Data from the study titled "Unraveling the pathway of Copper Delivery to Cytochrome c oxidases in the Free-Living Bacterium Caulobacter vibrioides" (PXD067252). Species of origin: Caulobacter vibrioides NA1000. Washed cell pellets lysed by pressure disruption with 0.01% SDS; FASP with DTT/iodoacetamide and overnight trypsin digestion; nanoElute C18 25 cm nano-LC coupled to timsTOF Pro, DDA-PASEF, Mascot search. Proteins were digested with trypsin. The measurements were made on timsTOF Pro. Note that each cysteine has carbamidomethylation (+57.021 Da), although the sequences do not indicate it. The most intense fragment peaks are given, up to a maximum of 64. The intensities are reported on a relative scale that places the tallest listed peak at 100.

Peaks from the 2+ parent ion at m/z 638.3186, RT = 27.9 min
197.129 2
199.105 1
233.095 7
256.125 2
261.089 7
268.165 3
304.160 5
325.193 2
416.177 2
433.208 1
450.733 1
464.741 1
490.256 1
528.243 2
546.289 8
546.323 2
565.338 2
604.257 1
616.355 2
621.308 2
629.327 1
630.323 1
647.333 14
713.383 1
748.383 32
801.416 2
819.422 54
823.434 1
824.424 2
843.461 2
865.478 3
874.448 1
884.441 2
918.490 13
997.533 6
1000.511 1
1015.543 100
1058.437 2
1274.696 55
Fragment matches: [(304.160, "y2 +ER"), (433.208, "y3 +E"), (546.289, "y4 +I"), (647.333, "y5 +T"), (748.383, "y6 +T"), (819.422, "y7 +A"), (918.490, "y8 +V"), (1015.543, "y9 +P"), (261.089, "b2 +ME"), (528.243, "b5 +PVA"), (416.177, "y3-17"), (629.327, "y5-18"), (801.416, "y7-18"), (997.533, "y9-18"), (233.095, "a2"), (197.129, "PV internal"), (268.165, "PVA internal")]
Candidate sequences:
  MEPVATTIEER, 99%
Mods: none; Calculated mass: 1274.6177 Da; Error: +3.9 ppm; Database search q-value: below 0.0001; Protein match: ABC transporter ATP-binding protein (CCNA_01769, A0A0H3C913); Position in protein: 282-292; Species: Caulobacter vibrioides; Observed mass: 1274.623 Da